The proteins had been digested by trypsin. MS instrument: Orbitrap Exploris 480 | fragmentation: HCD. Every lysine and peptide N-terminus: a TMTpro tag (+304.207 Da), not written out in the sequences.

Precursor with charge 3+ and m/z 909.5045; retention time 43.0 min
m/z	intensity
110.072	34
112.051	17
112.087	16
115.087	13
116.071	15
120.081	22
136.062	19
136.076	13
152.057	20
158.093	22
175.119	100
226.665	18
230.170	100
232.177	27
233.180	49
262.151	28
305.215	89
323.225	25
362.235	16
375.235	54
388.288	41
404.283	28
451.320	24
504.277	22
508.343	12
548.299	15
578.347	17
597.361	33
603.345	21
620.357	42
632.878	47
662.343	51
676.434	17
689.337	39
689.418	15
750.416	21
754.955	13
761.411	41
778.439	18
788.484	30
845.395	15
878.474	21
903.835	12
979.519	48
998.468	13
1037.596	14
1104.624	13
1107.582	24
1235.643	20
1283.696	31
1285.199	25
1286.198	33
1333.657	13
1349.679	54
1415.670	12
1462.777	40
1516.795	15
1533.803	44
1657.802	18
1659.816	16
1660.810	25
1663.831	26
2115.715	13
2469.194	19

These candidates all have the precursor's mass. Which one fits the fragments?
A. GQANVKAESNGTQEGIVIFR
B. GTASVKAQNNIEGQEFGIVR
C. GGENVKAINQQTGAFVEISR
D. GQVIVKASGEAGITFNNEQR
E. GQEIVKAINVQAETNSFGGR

C, GGENVKAINQQTGAFVEISR.

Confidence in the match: confident
Ion assignments:
175.119 → y1 +R
262.151 → y2 +S
375.235 → y3 +I
504.277 → y4 +E
603.345 → y5 +V
750.416 → y6 +F
878.474 → y8 +GA
979.519 → y9 +T
1107.582 → y10 +Q
1235.643 → y11 +Q
1349.679 → y12 +N
1462.777 → y13 +I
1533.803 → y14 +A
362.235 → b1 +G
548.299 → b3 +GE
662.343 → b4 +N
761.411 → b5 +V
597.361 → b6 2+ +K
632.878 → b7 2+ +A
689.418 → b8 2+ +I
158.093 → y1-NH3
903.835 → precursor-NH3 3+
112.087 → R-NH3 immonium
120.081 → F immonium
305.215 → cleaved tag